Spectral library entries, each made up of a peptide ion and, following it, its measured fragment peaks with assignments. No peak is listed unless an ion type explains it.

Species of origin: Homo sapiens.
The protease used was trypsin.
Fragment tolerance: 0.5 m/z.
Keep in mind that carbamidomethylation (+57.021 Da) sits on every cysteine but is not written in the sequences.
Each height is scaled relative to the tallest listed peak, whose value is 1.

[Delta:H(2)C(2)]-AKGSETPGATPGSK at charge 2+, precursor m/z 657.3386
388.2;0.367 = y4
389.2;0.090 = y4 isotope
472.8;0.092 = y10 2+
489.2;0.091 = y5
499.2;0.105 = b5
600.4;0.441 = b6
608.8;0.561 = y13 2+
648.2;1.000 = p-H2O 2+
714.4;0.791 = y8
815.5;0.136 = y9
908.5;0.151 = b10-H2O
926.6;0.198 = b10
1031.5;0.128 = y11
1088.6;0.379 = y12
1089.5;0.142 = y12 isotope
Est. probability: 0.85

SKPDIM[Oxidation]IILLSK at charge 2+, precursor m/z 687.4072
460.3;0.051 = y4
573.5;0.072 = y5
580.0;1.000 = y10 2+
833.5;0.065 = y7
946.6;0.033 = y8
1061.8;0.043 = y9
1158.6;0.680 = y10
1159.6;0.441 = y10 isotope
Est. probability: 0.99

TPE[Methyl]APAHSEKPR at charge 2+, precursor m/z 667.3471
324.2;0.128 = b3-H2O
342.1;0.089 = b3
385.2;0.111 = a4
400.4;0.122 = y3
413.3;0.157 = b4
461.5;0.048 = y8 2+
497.0;0.125 = y9 2+
559.5;0.157 = y10-H2O 2+
568.5;0.294 = y10 2+
616.6;0.198 = y5 or y11 2+
658.2;1.000 = p-H2O 2+
753.4;0.070 = y6
921.5;0.752 = y8
922.5;0.291 = y8 isotope
934.5;0.082 = b9
992.5;0.333 = y9
993.6;0.052 = y9 isotope
Est. probability: 0.90